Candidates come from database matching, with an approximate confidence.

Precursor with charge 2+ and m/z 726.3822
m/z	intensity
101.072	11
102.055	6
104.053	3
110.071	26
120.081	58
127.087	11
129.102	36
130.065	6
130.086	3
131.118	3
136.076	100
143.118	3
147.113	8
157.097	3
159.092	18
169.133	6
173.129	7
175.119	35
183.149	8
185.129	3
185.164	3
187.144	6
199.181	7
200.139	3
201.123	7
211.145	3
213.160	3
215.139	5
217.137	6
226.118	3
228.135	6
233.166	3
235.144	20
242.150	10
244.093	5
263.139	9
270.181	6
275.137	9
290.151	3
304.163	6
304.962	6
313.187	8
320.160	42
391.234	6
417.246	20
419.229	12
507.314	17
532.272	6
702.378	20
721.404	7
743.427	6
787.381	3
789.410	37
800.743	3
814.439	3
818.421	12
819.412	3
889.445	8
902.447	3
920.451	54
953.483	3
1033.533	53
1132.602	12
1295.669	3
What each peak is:
* 175.119 = y(1) +R
* 304.163 = y(2) +E
* 417.246 = y(3) +I
* 532.272 = y(4) +D
* 702.378 = y(6) +GL
* 789.410 = y(7) +S
* 920.451 = y(8) +M
* 1033.533 = y(9) +L
* 1132.602 = y(10) +V
* 1295.669 = y(11) +Y
* 157.097 = b(2) +GV
* 320.160 = b(3) +Y
* 419.229 = b(4) +V
* 902.447 = y(8)-H2O
* 129.102 = a(2)
* 391.234 = a(4)
* 185.164 = internal-VL-CO
* 213.160 = internal-VL
* 235.144 = internal-VY-CO
* 263.139 = internal-VY
* 102.055 = E immonium
* 104.053 = M immonium
* 136.076 = Y immonium
Best candidate: GVYVLMSGLDIER
Probability correct: 0.99
Competing matches: nothing close
Molecular formula: C64H106N16O20S | Calculated monoisotopic mass: 1450.7490 Da | Precursor error: +0.6 ppm | Intensity explained: 60% | Cleavages seen: 10 of 12 | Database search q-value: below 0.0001 | Protein match: Uncharacterized protein (DPMN_024711, A0A9D4LRV9) | Position in protein: 716-728 | Protein's organism: Dreissena polymorpha | Measured neutral mass: 1450.750 Da | Order not shown by the fragments: G1-V2, G8-L9

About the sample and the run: The material is from Dreissena polymorpha. Enzyme used for proteolysis: trypsin. Instrument | Q Exactive.